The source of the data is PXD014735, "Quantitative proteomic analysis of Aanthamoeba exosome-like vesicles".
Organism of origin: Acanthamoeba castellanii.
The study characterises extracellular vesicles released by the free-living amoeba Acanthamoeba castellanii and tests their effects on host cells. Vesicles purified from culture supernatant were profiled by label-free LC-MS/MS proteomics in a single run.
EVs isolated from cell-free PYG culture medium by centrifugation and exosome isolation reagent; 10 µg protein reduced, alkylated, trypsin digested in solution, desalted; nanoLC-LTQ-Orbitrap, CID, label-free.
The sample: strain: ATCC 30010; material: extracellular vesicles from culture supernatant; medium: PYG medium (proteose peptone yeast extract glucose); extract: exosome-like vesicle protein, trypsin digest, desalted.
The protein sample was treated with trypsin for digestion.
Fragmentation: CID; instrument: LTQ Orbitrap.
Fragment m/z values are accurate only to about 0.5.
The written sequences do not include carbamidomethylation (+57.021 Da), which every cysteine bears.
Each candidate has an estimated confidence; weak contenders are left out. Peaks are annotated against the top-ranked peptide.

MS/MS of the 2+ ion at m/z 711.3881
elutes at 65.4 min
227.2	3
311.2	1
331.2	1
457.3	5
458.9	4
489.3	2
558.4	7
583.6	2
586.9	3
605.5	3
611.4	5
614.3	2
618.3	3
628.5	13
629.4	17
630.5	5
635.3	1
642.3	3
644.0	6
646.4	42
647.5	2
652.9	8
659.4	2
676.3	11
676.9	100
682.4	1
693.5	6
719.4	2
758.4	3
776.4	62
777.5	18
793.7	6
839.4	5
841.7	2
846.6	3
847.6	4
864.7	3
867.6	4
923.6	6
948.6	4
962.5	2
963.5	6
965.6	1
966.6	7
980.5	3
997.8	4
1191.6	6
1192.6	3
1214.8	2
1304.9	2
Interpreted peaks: 311.2 = b3-H2O, 457.3 = y4, 558.4 = y5, 611.4 = y6-H2O, 618.3 = a6, 628.5 = b6-H2O, 629.4 = y6, 630.5 = y6 isotope, 646.4 = b6, 647.5 = b6 isotope, 758.4 = y7-H2O, 776.4 = y7, 777.5 = y7 isotope, 793.7 = b7, 846.6 = b8-H2O, 847.6 = b8-NH3, 864.7 = b8, 923.6 = y8, 948.6 = b9-NH3, 962.5 = y9-H2O, 965.6 = b9, 980.5 = y9, 1191.6 = b11, 1192.6 = b11 isotope
Proposed peptides:
1. LNTLGFFATPELV [99%]
Monoisotopic mass: 1420.7602 Da | Mass error: +1.0 ppm | Species: Acanthamoeba castellanii | Residues whose order the peaks leave open: L1-L4, P10-E11, L12-V13